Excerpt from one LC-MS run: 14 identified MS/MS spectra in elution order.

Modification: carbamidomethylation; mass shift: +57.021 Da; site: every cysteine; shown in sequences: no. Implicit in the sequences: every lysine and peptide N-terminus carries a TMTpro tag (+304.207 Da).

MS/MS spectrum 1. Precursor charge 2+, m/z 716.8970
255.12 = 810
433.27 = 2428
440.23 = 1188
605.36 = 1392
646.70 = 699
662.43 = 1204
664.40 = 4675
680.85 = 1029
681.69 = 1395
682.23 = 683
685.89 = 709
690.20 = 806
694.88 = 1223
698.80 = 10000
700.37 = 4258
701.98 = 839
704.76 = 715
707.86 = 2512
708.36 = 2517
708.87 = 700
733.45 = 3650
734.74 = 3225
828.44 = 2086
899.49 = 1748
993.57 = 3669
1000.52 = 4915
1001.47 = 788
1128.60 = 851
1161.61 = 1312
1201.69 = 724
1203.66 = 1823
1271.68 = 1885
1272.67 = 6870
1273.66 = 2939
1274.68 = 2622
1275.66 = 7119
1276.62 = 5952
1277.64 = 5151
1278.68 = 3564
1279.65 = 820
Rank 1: QTAGAPYPAPR (very strong, 99%)
Calculated mass: 1431.7795 Da | Precursor error: -0.0 ppm | Bond coverage: 7 of 10 | Order not fixed by the main ion series: P6-Y7, P8-A9, P10-R11
Annotated peaks: 255.12 (y2-NH3) | 433.27 (b1) | 440.23 (y4) | 605.36 (b3) | 662.43 (b4) | 682.23 (y6-H2O) | 700.37 (y6) | 707.86 (precursor-H2O^2) | 733.45 (b5) | 828.44 (y8) | 899.49 (y9) | 993.57 (b7) | 1000.52 (y10) | 1001.47 (y10 M+1) | 1161.61 (b9)

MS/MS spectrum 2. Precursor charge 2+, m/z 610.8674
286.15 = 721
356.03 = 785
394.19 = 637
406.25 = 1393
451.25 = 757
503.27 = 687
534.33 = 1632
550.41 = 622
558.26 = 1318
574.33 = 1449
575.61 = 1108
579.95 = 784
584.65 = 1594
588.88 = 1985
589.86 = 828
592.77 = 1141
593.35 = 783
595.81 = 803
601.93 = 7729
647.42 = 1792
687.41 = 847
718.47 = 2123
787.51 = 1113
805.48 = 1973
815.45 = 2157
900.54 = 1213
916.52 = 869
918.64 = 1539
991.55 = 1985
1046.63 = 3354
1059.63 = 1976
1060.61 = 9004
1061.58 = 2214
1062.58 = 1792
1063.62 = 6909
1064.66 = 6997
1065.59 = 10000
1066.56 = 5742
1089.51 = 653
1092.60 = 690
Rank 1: TQIASLQR (very strong, 99%)
Calculated mass: 1219.7209 Da | Precursor error: -0.6 ppm | Bond coverage: 7 of 7 | Order not fixed by the main ion series: none
Annotated peaks: 286.15 (y2-NH3) | 406.25 (b1) | 503.27 (y4) | 534.33 (b2) | 574.33 (y5) | 601.93 (precursor-H2O^2) | 647.42 (b3) | 687.41 (y6) | 718.47 (b4) | 787.51 (b5-H2O) | 805.48 (b5) | 815.45 (y7) | 900.54 (b6-H2O) | 918.64 (b6) | 1046.63 (b7)

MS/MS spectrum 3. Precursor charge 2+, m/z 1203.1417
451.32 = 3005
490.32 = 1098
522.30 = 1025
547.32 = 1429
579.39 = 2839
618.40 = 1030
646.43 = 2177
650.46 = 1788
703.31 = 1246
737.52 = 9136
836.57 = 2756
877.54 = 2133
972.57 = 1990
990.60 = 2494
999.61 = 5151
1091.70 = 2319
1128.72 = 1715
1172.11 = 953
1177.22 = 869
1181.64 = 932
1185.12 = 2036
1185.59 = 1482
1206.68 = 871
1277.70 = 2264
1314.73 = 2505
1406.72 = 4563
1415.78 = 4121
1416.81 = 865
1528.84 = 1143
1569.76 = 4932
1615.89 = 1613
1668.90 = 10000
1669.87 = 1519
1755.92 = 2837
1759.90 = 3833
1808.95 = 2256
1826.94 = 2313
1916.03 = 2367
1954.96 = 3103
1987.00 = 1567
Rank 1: NAGVGSSITDAEYVSAGAK (very strong, 99%)
Calculated mass: 2404.2731 Da | Precursor error: -1.8 ppm | Bond coverage: 18 of 18 | Order not fixed by the main ion series: none
Annotated peaks: 451.32 (y1) | 490.32 (b2) | 522.30 (y2) | 547.32 (b3) | 579.39 (y3) | 618.40 (a4) | 646.43 (b4) | 650.46 (y4) | 703.31 (b5) | 737.52 (y5) | 836.57 (y6) | 877.54 (b7) | 972.57 (b8-H2O) | 990.60 (b8) | 999.61 (y7) | 1091.70 (b9) | 1128.72 (y8) | 1181.64 (y9-H2O) | 1206.68 (b10) | 1277.70 (b11) | 1314.73 (y10) | 1406.72 (b12) | 1415.78 (y11) | 1416.81 (y11 M+1) | 1528.84 (y12) | 1569.76 (b13) | 1615.89 (y13) | 1668.90 (b14) | 1669.87 (b14 M+1) | 1755.92 (b15) | 1759.90 (y15) | 1808.95 (b16-H2O) | 1826.94 (b16) | 1916.03 (y17) | 1954.96 (b18) | 1987.00 (y18)

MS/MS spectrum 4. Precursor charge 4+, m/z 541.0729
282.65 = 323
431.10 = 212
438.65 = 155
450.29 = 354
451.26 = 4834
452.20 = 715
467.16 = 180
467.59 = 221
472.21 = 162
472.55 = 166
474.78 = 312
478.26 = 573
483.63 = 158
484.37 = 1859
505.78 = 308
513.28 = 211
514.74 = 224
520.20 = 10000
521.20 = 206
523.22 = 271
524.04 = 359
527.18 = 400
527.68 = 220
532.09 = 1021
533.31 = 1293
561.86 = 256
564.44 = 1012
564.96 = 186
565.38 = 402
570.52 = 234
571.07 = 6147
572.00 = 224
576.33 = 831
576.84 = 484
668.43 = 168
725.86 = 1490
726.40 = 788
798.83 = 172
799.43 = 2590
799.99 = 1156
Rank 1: KTEPSPSDFIK (very strong, 99%)
Calculated mass: 2160.2612 Da | Precursor error: +0.6 ppm | Bond coverage: 6 of 10 | Order not fixed by the main ion series: K1-E3, P6-D8
Annotated peaks: 451.26 (y1) | 452.20 (y1 M+1) | 484.37 (b3^2) | 505.78 (y6^2) | 533.31 (b4^2) | 564.44 (y2) | 576.33 (b5^2) | 725.86 (b8^2) | 799.43 (b9^2)

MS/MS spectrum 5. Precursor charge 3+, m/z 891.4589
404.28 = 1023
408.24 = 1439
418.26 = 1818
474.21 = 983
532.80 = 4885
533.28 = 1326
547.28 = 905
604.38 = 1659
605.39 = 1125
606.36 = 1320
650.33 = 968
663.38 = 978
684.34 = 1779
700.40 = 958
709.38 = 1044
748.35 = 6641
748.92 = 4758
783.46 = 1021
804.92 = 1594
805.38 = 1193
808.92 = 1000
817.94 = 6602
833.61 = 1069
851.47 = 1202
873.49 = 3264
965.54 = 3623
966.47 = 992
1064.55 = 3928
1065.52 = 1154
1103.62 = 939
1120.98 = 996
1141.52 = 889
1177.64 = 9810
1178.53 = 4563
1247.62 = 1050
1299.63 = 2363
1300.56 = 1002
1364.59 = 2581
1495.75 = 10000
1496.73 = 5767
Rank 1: VSDGSTNVLPVGTTEQVHDAWR (very strong, 99%)
Calculated mass: 2671.3526 Da | Precursor error: +0.8 ppm | Bond coverage: 13 of 21 | Order not fixed by the main ion series: S2-D3, S5-T6, P10-V11, G12-T13, T14-Q16, A20-R22
Annotated peaks: 404.28 (b1) | 532.80 (b8^2) | 547.28 (y4) | 606.36 (b3) | 650.33 (y11^2) | 663.38 (b4) | 684.34 (y5) | 748.35 (y13^2) | 783.46 (y6) | 804.92 (y14^2) | 851.47 (b6) | 965.54 (b7) | 966.47 (b7 M+1) | 1064.55 (b8) | 1065.52 (b8 M+1) | 1120.98 (b19^2) | 1141.52 (y9) | 1177.64 (b9) | 1178.53 (b9 M+1) | 1299.63 (y11) | 1300.56 (y11 M+1) | 1495.75 (y13) | 1496.73 (y13 M+1)

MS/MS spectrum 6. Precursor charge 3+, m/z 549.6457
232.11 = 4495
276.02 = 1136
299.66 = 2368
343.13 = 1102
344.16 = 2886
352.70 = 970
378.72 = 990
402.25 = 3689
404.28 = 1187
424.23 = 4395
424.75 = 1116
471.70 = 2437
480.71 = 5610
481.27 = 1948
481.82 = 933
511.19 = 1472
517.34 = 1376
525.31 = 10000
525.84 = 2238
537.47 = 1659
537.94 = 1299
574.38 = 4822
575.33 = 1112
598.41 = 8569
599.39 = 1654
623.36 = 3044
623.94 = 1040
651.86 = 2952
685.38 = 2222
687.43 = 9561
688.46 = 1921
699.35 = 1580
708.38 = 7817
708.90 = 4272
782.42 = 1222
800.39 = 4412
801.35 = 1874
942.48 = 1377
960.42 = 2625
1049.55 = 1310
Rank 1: VIGICDSPVGLGR (very strong, 99%)
Calculated mass: 1645.9146 Da | Precursor error: +0.4 ppm | Bond coverage: 10 of 12 | Order not fixed by the main ion series: P8-V9, G12-R13
Annotated peaks: 232.11 (y2) | 299.66 (y6^2) | 343.13 (y7^2) | 402.25 (y4) | 404.28 (b1) | 424.23 (b5^2) | 471.70 (y9-H2O^2) | 480.71 (y9^2) | 517.34 (b2) | 525.31 (b7^2) | 537.47 (y10^2) | 574.38 (b3) | 575.33 (b3 M+1) | 598.41 (y6) | 599.39 (y6 M+1) | 623.36 (b9^2) | 651.86 (b10^2) | 685.38 (y7) | 687.43 (b4) | 688.46 (b4 M+1) | 699.35 (b11-H2O^2) | 708.38 (b11^2) | 782.42 (y8-H2O) | 800.39 (y8) | 801.35 (y8 M+1) | 960.42 (y9) | 1049.55 (b7)

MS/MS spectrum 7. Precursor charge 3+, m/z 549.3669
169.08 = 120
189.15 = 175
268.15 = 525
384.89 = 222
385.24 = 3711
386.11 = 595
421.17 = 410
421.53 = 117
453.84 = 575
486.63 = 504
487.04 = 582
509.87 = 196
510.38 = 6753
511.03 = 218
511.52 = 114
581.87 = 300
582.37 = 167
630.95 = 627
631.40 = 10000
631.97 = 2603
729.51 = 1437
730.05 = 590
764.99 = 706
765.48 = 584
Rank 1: KVVNIVPVAV (strong, 90%)
Calculated mass: 1645.0788 Da | Precursor error: +0.1 ppm | Bond coverage: 4 of 9 | Order not fixed by the main ion series: K1-I5, P7-V8
Annotated peaks: 189.15 (y2) | 385.24 (y4) | 386.11 (y4 M+1) | 581.87 (b5^2) | 631.40 (b6^2) | 729.51 (b8^2) | 764.99 (b9^2)

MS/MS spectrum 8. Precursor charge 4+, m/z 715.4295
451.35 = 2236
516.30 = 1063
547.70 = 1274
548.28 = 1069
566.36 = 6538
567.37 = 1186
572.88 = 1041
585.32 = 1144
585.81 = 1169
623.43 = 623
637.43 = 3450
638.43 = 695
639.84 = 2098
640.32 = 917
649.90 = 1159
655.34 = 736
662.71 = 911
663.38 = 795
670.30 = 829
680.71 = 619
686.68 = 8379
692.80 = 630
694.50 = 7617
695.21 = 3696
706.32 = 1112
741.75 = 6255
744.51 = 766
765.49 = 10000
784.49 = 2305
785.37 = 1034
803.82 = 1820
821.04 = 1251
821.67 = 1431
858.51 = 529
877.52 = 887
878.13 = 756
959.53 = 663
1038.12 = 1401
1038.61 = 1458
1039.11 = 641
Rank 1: VQVINPKPGVLYSAFADK (very strong, 99%)
Calculated mass: 2857.6887 Da | Precursor error: +0.1 ppm | Bond coverage: 9 of 17 | Order not fixed by the main ion series: V1-I4, P6-K7, P8-V10, Y12-A14
Annotated peaks: 451.35 (y1) | 548.28 (y2-H2O) | 566.36 (y2) | 567.37 (y2 M+1) | 637.43 (y3) | 638.43 (y3 M+1) | 694.50 (b7^2) | 744.51 (b4) | 784.49 (y4) | 785.37 (y4 M+1) | 821.04 (b10^2) | 858.51 (b5) | 877.52 (b11^2) | 1038.61 (b14^2)

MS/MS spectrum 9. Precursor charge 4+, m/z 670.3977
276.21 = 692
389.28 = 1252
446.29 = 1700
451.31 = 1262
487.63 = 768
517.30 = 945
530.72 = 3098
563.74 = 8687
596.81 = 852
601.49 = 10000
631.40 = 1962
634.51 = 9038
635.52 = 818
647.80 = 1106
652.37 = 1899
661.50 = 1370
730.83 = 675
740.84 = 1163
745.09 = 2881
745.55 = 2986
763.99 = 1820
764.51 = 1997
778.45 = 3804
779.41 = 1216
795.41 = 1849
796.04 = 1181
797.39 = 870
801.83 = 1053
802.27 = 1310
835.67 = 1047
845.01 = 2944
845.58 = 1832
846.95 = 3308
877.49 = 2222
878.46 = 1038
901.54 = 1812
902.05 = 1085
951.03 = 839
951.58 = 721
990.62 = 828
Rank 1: VKEELGPVEVLVFNAGITR (very strong, 99%)
Calculated mass: 2677.5664 Da | Precursor error: -1.7 ppm | Bond coverage: 10 of 18 | Order not fixed by the main ion series: V1-V8, T18-R19
Annotated peaks: 276.21 (y2) | 389.28 (y3) | 446.29 (y4) | 517.30 (y5) | 631.40 (y6) | 730.83 (b8^2) | 778.45 (y7) | 779.41 (y7 M+1) | 795.41 (b9^2) | 845.01 (b10^2) | 877.49 (y8) | 878.46 (y8 M+1) | 901.54 (b11^2) | 951.03 (b12^2) | 990.62 (y9)

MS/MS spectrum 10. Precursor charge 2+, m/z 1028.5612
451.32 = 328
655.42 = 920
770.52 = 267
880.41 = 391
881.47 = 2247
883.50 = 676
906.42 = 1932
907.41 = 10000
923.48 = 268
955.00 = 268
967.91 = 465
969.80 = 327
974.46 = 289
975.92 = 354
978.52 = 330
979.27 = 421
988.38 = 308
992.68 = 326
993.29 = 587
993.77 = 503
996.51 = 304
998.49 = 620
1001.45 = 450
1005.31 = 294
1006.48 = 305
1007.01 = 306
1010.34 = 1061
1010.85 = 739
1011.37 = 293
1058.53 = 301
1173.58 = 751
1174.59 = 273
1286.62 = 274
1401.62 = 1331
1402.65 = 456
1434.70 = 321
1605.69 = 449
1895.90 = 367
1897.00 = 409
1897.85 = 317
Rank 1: FGLCYLDLDGFK (very strong, 99%)
Calculated mass: 2055.0996 Da | Precursor error: +4.0 ppm | Bond coverage: 6 of 11 | Order not fixed by the main ion series: F1-L3, C4-L6, G10-F11
Annotated peaks: 451.32 (y1) | 655.42 (y3) | 770.52 (y4) | 883.50 (y5) | 998.49 (y6) | 1058.53 (b6) | 1173.58 (b7) | 1174.59 (b7 M+1) | 1286.62 (b8) | 1401.62 (b9) | 1402.65 (b9 M+1) | 1434.70 (y9) | 1605.69 (b11)

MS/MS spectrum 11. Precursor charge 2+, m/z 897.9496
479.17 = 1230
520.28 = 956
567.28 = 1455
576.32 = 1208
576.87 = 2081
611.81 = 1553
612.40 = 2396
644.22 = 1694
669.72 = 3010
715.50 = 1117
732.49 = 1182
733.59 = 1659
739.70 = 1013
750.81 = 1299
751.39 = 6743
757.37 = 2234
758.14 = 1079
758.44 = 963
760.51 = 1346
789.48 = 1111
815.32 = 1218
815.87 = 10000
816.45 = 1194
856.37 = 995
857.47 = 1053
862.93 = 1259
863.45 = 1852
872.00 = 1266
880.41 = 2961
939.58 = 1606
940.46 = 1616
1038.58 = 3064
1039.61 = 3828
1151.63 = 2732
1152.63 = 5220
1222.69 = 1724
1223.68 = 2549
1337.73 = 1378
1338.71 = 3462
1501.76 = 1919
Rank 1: EFATWVIADYEF (strong, 90%)
Calculated mass: 1793.8837 Da | Precursor error: +0.5 ppm | Bond coverage: 5 of 11 | Order not fixed by the main ion series: E1-W5, Y10-F12
Annotated peaks: 644.22 (y5) | 757.37 (y6) | 856.37 (y7) | 939.58 (b5) | 1038.58 (b6) | 1151.63 (b7) | 1222.69 (b8) | 1337.73 (b9)

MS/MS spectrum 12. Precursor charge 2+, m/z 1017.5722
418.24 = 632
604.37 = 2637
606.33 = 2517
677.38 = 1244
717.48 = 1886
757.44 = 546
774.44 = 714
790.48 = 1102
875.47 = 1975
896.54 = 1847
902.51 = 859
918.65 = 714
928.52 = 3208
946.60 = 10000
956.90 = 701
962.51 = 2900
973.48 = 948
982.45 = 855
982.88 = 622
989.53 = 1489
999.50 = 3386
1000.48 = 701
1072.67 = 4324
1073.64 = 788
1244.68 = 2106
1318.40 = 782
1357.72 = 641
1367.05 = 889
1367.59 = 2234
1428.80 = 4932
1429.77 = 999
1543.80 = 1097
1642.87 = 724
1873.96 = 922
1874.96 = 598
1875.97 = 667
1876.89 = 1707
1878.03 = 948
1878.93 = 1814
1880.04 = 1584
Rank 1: SVDAIGDWWSLLIVR (strong, 90%)
Calculated mass: 2033.1271 Da | Precursor error: +1.4 ppm | Bond coverage: 6 of 14 | Order not fixed by the main ion series: G6-D7, W8-R15
Annotated peaks: 606.33 (b3) | 677.38 (b4) | 790.48 (b5) | 962.51 (b7) | 1072.67 (y8) | 1073.64 (y8 M+1) | 1244.68 (y10) | 1357.72 (y11) | 1428.80 (y12) | 1429.77 (y12 M+1) | 1543.80 (y13) | 1642.87 (y14)

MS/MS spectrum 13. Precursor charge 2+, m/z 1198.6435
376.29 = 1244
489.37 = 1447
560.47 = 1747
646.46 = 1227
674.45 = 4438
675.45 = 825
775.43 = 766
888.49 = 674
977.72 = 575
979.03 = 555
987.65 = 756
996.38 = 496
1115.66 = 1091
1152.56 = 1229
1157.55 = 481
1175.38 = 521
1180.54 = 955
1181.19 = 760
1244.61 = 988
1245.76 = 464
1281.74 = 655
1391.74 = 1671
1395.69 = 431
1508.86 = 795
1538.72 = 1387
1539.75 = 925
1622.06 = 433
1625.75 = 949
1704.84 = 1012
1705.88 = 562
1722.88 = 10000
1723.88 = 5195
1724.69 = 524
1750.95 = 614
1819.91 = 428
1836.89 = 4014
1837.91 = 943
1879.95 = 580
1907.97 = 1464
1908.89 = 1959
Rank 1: ALANPSFFENLLEEAASIR (very strong, 99%)
Calculated mass: 2395.2708 Da | Precursor error: +0.7 ppm | Bond coverage: 14 of 18 | Order not fixed by the main ion series: A15-R19
Annotated peaks: 376.29 (b1) | 489.37 (b2) | 560.47 (b3) | 646.46 (y6 or a4) | 674.45 (b4) | 675.45 (b4 M+1) | 775.43 (y7) | 888.49 (y8) | 977.72 (a7) | 987.65 (b7-H2O) | 1115.66 (y10) | 1152.56 (b8) | 1244.61 (y11) | 1245.76 (y11 M+1) | 1281.74 (b9) | 1391.74 (y12) | 1395.69 (b10) | 1508.86 (b11) | 1538.72 (y13) | 1539.75 (y13 M+1) | 1622.06 (b12) | 1625.75 (y14) | 1704.84 (y15-H2O) | 1722.88 (y15) | 1723.88 (y15 M+1) | 1750.95 (b13) | 1819.91 (y16-NH3) | 1836.89 (y16) | 1837.91 (y16 M+1) | 1879.95 (b14) | 1907.97 (y17) | 1908.89 (y17 M+1)

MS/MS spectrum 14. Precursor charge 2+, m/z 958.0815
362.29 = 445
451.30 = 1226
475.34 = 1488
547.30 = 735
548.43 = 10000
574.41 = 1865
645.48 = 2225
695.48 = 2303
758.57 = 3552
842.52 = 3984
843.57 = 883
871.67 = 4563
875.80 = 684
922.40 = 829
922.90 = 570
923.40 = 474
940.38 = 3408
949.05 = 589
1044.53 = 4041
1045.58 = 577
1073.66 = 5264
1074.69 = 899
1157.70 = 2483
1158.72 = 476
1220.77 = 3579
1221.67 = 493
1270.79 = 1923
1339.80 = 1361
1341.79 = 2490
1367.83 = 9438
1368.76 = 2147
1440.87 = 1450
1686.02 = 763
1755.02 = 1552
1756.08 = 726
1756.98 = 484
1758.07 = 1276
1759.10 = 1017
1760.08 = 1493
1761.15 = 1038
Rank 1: GIVALLSDFFPK (very strong, 99%)
Calculated mass: 1914.1476 Da | Precursor error: +0.5 ppm | Bond coverage: 10 of 11 | Order not fixed by the main ion series: S7-D8
Annotated peaks: 362.29 (b1) | 451.30 (y1) | 475.34 (b2) | 548.43 (y2) | 574.41 (b3) | 645.48 (b4) | 695.48 (y3) | 758.57 (b5) | 842.52 (y4) | 843.57 (y4 M+1) | 871.67 (b6) | 949.05 (precursor-H2O^2) | 1044.53 (y6) | 1045.58 (y6 M+1) | 1073.66 (b8) | 1074.69 (b8 M+1) | 1157.70 (y7) | 1158.72 (y7 M+1) | 1220.77 (b9) | 1221.67 (b9 M+1) | 1270.79 (y8) | 1339.80 (a10) | 1341.79 (y9) | 1367.83 (b10) | 1368.76 (b10 M+1) | 1440.87 (y10)

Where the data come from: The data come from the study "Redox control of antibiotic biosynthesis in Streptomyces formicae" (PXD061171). Sampled organism(s): Streptomyces formicae. Biomass from SFM agar (5 days, cellophane) lysed in SDS, chloroform/methanol precipitation, trypsin digestion in SDC, TMT16plex labelling, pooled, high-pH reversed-phase fractionation, LC-MS/MS on Orbitrap Eclipse. The sample: material: whole-cell biomass; medium: SFM agar; time: 5 days growth. Cleavage enzyme: trypsin. Setup: Orbitrap Eclipse, CID. Expect fragment mass errors of up to 0.5 m/z.